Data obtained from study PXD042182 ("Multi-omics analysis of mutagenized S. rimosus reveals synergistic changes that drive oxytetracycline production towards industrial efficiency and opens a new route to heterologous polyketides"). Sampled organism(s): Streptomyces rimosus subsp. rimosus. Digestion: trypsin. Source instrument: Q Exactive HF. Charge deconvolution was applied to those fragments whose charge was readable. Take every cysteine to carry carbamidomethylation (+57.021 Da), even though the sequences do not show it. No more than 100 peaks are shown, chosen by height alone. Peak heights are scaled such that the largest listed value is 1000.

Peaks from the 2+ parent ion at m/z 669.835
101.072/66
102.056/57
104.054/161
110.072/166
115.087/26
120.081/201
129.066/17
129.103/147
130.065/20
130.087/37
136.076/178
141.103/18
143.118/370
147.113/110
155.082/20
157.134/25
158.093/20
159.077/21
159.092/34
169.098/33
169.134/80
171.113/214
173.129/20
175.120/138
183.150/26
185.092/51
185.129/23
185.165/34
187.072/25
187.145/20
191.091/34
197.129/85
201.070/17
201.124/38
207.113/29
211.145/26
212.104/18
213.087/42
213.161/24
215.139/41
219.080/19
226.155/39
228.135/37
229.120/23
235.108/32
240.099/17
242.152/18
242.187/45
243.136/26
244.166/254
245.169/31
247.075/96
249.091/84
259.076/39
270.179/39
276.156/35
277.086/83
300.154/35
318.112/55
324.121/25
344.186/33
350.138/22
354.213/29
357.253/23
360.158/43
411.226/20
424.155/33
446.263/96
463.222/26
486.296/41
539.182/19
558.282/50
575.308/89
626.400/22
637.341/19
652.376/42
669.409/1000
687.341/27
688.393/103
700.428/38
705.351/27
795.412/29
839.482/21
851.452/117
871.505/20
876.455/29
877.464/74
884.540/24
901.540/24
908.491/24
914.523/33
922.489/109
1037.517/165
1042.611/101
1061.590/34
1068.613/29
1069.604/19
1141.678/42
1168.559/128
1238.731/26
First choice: AVMDAYLEGLEK - 99%
Elemental formula: C59H95N13O20S
Theoretical neutral mass: 1337.6537 Da
Intensity explained: 34%
Bonds covered: 9 of 11
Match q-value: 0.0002
From protein: Transaldolase (tal2, A0ABY3ZE15)
Position in protein: 174-185
Protein's organism: Streptomyces rimosus
Stretches of unproven order: A1-V2, G9-L10
Annotation:
  143.118 a2
  171.113 b2
  136.076 immonium Y
  1037.517 y9
  104.054 immonium M
  129.103 y1-18
  1168.559 y10
  851.452 y7
  147.113 y1
  922.489 y8
  688.393 y6
  446.263 y4
  575.308 y5
  102.056 immonium E
  318.112 int(MDA)
  558.282 y5-17
  130.087 y1-17
  276.156 y2
  463.222 int(DAYL)
  350.138 int(DAY)